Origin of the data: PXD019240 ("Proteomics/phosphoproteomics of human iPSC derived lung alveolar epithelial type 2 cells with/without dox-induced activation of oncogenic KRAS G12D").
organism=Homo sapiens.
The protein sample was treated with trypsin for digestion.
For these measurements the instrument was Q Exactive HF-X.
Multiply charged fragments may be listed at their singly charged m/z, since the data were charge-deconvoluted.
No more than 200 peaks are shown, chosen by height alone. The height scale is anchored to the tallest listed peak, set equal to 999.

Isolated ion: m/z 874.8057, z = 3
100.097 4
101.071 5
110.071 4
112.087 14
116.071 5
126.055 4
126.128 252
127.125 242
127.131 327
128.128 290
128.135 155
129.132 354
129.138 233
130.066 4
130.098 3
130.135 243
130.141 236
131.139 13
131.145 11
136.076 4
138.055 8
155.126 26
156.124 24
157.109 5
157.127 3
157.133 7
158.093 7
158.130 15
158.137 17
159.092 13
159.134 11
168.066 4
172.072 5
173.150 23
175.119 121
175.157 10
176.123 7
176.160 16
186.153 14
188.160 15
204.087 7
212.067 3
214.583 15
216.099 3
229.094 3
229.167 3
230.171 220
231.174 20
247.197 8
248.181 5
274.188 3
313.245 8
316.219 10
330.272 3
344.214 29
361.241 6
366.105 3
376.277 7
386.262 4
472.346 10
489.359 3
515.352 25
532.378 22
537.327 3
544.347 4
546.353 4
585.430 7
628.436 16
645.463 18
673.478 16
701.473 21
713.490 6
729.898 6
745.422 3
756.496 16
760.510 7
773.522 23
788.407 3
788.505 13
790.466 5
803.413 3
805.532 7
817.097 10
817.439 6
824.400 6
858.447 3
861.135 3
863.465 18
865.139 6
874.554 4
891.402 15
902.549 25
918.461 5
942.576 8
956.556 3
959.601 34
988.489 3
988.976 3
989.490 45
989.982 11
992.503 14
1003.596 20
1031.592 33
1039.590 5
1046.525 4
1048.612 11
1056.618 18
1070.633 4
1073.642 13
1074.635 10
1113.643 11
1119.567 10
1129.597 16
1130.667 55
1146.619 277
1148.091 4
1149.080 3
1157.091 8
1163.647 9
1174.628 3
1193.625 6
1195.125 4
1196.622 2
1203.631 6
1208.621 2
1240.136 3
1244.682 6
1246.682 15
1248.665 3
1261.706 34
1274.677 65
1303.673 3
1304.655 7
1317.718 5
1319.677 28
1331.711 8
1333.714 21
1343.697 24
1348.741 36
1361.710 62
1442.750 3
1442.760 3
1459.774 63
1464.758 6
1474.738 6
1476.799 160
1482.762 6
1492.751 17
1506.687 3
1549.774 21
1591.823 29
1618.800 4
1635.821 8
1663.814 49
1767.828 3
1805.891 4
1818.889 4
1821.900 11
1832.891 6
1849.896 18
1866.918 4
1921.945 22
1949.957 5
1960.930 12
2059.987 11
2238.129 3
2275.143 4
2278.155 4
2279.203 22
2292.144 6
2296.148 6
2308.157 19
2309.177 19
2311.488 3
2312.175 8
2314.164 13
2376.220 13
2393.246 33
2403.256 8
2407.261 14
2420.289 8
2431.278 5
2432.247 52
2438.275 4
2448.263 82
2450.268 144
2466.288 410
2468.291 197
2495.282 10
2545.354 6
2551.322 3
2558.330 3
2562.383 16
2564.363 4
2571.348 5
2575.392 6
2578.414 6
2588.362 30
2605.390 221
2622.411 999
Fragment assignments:
immonium Q 101.071
immonium R-NH3 112.087
reporter ion 126.128
reporter ion 127.125
reporter ion 127.131
reporter ion 128.128
reporter ion 128.135
reporter ion 129.132
reporter ion 129.138
reporter ion 130.135
reporter ion 130.141
reporter ion 131.139
reporter ion 131.145
y1-H2O 157.109
y1-NH3 158.093
immonium W 159.092
y1 175.119
y1+i 176.123
intact tag 230.171
intact tag+i 231.174
a1 316.219
b1 344.214
y2-NH3 515.352
y2 532.378
y6(2+) 537.327
y3-NH3 628.436
y3 645.463
a2 673.478
b2 701.473
y10-H2O(2+) 729.898
y4-NH3 756.496
a3 760.510
y4 773.522
b3 788.505
a4 874.554
b4 902.549
y5-NH3 942.576
y5 959.601
b13(2+) 989.490
a5 1003.596
b5 1031.592
y6-NH3 1056.618
y6 1073.642
y7-NH3 1113.643
b6-NH3 1129.597
y7 1130.667
b6 1146.619
y8-NH3 1244.682
a7 1246.682
y8 1261.706
b7 1274.677
y9-NH3 1331.711
a8 1333.714
b8-H2O 1343.697
y9 1348.741
b8 1361.710
y10-NH3 1459.774
a9 1464.758
b9-H2O 1474.738
y10 1476.799
b9 1492.751
b10 1549.774
y11 1591.823
a11 1635.821
b11 1663.814
a12 1821.900
b12 1849.896
y14 1921.945
b13-NH3 1960.930
y15 2279.203
b15-NH3 2431.278
prec 2622.411
Proposed sequence: (tmt)-NK(tmt)SNEDQSMGNWQIK(tmt)R
Posterior probability: 99%
PTMs: a TMT 6/10/11-plex tag on the N-terminus, a TMT 6/10/11-plex tag on K2 and a TMT 6/10/11-plex tag on K15
Chemical formula: C103[13C]12H187N30[15N]3O34S
Precursor error: +0.0 ppm
Cleavages seen: 15 of 15